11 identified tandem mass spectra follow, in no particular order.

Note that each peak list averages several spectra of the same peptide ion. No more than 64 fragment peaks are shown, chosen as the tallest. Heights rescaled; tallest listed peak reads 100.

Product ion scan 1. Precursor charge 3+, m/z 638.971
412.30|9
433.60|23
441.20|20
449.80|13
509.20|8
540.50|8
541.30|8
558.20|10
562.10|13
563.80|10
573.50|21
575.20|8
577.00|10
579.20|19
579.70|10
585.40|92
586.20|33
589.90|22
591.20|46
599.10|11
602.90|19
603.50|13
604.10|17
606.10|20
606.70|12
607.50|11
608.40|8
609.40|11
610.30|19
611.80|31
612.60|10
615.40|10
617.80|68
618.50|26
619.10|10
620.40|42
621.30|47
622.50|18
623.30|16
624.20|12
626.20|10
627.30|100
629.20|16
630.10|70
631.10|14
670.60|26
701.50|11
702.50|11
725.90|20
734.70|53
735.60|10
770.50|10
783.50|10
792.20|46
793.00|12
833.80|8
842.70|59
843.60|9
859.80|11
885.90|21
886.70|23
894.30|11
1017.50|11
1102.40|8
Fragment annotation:
b6-H2O 558.20
b11^2+ 573.50
y9^2+ 585.40
y15^3+ 591.20
b7-H2O 629.20
y11^2+ 670.60
y12^2+ 734.70
y6 770.50
y13^2+ 792.20
y14^2+ 842.70
y15^2+ 885.90
b10 1017.50
Candidate sequences:
1. SGSTDQAVRDQFNSM[Oxidation]KK: 99%
Mods: oxidation on M15
Chemical formula: C77H127N25O30S

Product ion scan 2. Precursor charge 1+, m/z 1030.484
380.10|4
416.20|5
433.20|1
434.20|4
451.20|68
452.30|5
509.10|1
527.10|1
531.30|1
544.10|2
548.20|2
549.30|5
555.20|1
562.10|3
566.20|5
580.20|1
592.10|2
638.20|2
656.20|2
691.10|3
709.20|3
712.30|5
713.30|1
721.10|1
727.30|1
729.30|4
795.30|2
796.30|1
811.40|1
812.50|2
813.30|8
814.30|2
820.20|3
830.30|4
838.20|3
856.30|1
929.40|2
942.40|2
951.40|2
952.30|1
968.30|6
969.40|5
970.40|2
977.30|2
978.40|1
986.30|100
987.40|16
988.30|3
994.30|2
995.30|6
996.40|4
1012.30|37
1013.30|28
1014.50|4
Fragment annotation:
y3 451.20
y3 13C 452.30
precursor-H2O 1012.30
Candidate sequences:
1. TVTYDFER: 99%
Mods: none
Chemical formula: C46H67N11O16

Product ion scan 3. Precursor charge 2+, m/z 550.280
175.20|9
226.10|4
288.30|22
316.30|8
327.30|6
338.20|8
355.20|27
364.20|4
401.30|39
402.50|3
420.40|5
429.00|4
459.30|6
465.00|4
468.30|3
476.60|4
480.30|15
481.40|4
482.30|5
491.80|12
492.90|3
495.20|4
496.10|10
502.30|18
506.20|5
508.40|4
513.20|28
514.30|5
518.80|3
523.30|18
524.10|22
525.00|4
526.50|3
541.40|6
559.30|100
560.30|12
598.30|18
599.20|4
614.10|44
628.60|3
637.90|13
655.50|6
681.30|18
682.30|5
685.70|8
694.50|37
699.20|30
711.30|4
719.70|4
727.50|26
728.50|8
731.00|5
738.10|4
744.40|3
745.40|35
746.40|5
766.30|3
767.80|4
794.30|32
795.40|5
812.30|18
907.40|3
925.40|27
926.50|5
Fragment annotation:
y1 175.20
b2 226.10
y2 288.30
b3-NH3 338.20
b3 355.20
y3 401.30
y4 502.30
a4 513.20
b4-NH3 524.10
b4-NH3 13C 525.00
y5 559.30
y5 13C 560.30
b5 598.30
b5 13C 599.20
b6-H2O 681.30
b6 699.20
y6 745.40
y6 13C 746.40
b7-H2O 794.30
b7 812.30
b8-H2O 907.40
b8 925.40
b8 13C 926.50
Candidate sequences:
1. Q[Gln->pyro-Glu]NEWGTLLR: 99%
Mods: cyclisation to pyroglutamate on Q1
Chemical formula: C49H74N14O15

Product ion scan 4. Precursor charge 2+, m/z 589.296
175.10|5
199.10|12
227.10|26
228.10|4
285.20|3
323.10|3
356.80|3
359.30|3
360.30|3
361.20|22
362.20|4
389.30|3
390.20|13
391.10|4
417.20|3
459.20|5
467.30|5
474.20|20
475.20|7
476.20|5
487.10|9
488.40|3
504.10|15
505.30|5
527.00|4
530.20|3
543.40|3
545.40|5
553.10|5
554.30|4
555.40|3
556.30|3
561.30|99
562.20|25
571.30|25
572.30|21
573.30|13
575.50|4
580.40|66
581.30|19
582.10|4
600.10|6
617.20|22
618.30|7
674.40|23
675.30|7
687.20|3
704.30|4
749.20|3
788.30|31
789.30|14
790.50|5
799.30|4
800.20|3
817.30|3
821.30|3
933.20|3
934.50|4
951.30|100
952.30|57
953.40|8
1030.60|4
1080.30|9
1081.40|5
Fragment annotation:
y1 175.10
a2 199.10
b2 227.10
y3 361.20
b3 390.20
b3 13C 391.10
y4 474.20
y4 13C 475.20
b4-NH3 487.10
b4 504.10
b4 13C 505.30
y5 561.30
y5 13C 562.20
precursor-H2O^2+ 580.40
b5 617.20
b5 13C 618.30
y6 674.40
y6 13C 675.30
b6-NH3 687.20
b6 704.30
y7 788.30
y7 13C 789.30
b7-H2O 799.30
b7 817.30
y8-NH3 934.50
y8 951.30
y8 13C 952.30
y9 1080.30
y9 13C 1081.40
Candidate sequences:
1. PEYNISLGER: 99%
Mods: none
Chemical formula: C51H80N14O18

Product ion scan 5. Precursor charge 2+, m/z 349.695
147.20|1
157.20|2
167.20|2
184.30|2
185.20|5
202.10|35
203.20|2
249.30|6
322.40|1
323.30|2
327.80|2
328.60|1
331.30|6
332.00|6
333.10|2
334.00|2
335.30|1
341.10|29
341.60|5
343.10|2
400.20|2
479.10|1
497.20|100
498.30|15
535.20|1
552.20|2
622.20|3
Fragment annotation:
b2 202.10
y5^2+ 249.30
y3 343.10
y4 400.20
y5 497.20
y5 13C 498.30
b6 552.20
Candidate sequences:
1. SNPGPVK: 98%
Mods: none
Chemical formula: C30H51N9O10

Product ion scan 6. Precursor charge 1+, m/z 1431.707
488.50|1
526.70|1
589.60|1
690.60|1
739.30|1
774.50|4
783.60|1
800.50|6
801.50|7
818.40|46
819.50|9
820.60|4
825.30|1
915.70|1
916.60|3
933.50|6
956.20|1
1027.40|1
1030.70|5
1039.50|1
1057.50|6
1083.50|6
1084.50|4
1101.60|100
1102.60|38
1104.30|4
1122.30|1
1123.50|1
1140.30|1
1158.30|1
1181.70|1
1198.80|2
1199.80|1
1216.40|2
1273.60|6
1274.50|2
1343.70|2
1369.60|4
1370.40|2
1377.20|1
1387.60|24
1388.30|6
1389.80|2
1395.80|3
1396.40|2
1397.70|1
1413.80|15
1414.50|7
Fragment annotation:
y7 818.40
y7 13C 819.50
y8 933.50
y10 1101.60
y10 13C 1102.60
y12 1273.60
y12 13C 1274.50
precursor-H2O 1413.80
Candidate sequences:
1. TGGDAPDQTTTIVR: 99%
Mods: none
Chemical formula: C58H98N18O24

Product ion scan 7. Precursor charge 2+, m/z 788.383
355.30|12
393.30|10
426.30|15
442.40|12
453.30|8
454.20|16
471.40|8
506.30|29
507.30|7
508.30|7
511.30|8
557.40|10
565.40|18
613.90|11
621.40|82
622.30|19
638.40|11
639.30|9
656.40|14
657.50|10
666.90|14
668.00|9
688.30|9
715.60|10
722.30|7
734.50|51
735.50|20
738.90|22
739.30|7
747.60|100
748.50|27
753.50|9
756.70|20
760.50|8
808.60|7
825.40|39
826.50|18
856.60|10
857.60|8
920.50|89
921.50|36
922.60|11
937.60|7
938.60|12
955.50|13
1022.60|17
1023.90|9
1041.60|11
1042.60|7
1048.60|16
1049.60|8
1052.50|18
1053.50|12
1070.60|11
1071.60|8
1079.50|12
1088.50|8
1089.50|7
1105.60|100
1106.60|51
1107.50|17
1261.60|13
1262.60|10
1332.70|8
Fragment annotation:
y3 393.30
b5-H2O 453.30
b5-NH3 454.20
b5 471.40
y4 506.30
y4 13C 507.30
b6-NH3 511.30
y5 621.40
y5 13C 622.30
b7-H2O 638.40
b7 656.40
y12^2+ 666.90
y6 734.50
y6 13C 735.50
b8-NH3 825.40
b8-NH3 13C 826.50
y7 920.50
y7 13C 921.50
b9-H2O 937.60
b9 955.50
y8 1048.60
y8 13C 1049.60
b10-H2O 1052.50
b10 1070.60
b10 13C 1071.60
y9 1105.60
y9 13C 1106.60
y11 1261.60
y11 13C 1262.60
y12 1332.70
Candidate sequences:
1. QDAGVGQWIDLM[Oxidation]AR: 99%
Mods: oxidation on M12
Chemical formula: C67H106N20O22S

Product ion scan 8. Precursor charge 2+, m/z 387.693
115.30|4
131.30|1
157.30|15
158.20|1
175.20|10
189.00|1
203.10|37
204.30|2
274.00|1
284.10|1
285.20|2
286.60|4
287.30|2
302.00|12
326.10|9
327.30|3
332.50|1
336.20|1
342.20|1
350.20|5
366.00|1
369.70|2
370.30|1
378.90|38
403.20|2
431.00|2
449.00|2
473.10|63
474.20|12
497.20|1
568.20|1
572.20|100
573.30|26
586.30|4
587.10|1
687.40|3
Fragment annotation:
a2 175.20
b2 203.10
y5^2+ 286.60
b3 302.00
y3 326.10
b6^2+ 350.20
precursor-H2O^2+ 378.90
b4-H2O 431.00
y4 473.10
y4 13C 474.20
y5 572.20
y5 13C 573.30
b5 586.30
y6 687.40
Candidate sequences:
1. SDVFHLG: 99%
Mods: none
Chemical formula: C35H51N9O11

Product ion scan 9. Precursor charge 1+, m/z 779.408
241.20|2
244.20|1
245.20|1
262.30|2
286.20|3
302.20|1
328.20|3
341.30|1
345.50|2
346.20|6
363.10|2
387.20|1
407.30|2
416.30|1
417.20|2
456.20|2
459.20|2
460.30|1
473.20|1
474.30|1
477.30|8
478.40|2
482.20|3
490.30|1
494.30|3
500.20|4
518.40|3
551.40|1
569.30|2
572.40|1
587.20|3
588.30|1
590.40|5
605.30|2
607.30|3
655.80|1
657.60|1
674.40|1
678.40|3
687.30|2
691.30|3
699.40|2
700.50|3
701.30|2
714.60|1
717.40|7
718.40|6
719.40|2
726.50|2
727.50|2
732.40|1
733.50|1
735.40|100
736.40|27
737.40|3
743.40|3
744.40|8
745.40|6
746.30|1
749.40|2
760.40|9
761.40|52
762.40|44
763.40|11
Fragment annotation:
y4 494.30
y6 678.40
precursor-H2O 761.40
Candidate sequences:
1. TALMTSR: 99%
Mods: none
Chemical formula: C31H58N10O11S

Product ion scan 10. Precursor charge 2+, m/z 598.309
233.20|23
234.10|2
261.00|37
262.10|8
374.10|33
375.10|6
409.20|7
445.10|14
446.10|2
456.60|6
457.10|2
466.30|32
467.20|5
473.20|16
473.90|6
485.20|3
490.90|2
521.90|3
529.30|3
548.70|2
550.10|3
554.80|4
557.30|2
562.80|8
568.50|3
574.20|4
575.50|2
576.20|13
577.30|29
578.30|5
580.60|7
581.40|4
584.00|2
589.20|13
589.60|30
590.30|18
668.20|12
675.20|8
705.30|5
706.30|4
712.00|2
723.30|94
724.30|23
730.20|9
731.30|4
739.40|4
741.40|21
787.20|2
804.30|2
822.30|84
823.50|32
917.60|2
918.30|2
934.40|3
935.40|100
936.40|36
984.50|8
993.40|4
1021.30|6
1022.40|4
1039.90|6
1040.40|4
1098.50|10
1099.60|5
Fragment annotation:
a2 233.20
b2 261.00
y2 262.10
b3 374.10
b3 13C 375.10
y3 409.20
a4 445.10
y4 466.30
y4 13C 467.20
b4 473.20
a5 574.20
y5-H2O 576.20
precursor-H2O^2+ 589.60
y6-H2O 705.30
y6 723.30
y6 13C 724.30
b6 730.20
b6 13C 731.30
b7 787.20
y7-H2O 804.30
y7 822.30
y8-NH3 918.30
b8 934.40
y8 935.40
y8 13C 936.40
a9 993.40
b9 1021.30
b9 13C 1022.40
y9 1098.50
y9 13C 1099.60
Candidate sequences:
1. PYLVEQGFSR: 99%
Mods: none
Chemical formula: C55H82N14O16

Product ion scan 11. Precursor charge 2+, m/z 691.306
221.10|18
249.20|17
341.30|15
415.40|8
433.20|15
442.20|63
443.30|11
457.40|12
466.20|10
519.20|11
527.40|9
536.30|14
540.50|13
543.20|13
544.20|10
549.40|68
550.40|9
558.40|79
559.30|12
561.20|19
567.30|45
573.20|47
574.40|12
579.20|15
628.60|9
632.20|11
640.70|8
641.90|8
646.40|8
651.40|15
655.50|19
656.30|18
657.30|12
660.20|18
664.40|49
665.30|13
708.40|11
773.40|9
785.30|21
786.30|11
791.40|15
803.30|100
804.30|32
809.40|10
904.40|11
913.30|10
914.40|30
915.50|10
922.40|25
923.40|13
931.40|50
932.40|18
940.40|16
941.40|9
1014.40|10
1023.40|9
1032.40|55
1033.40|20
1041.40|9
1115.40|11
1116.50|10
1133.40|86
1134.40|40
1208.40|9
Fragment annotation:
a2 221.10
b2 249.20
b4-H2O 433.20
y4 442.20
y4 13C 443.30
y8^2+ 466.20
y10-H2O^2+ 558.40
b5-H2O 561.20
y10^2+ 567.30
y5 573.20
b5 579.20
b6 708.40
y7-H2O 785.30
b7-H2O 791.40
y7 803.30
y7 13C 804.30
b7 809.40
b8-H2O 922.40
y8 931.40
y8 13C 932.40
b8 940.40
b8 13C 941.40
y9-H2O 1014.40
b9-H2O 1023.40
y9 1032.40
y9 13C 1033.40
b9 1041.40
y10 1133.40
y10 13C 1134.40
Candidate sequences:
1. TFTTQETMTNAH: 99%
Mods: none
Chemical formula: C57H88N16O22S

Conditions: Organism(s): Escherichia coli. Fragmentation was carried out by CID. Fragment masses are of low resolution, good to about 0.5 m/z.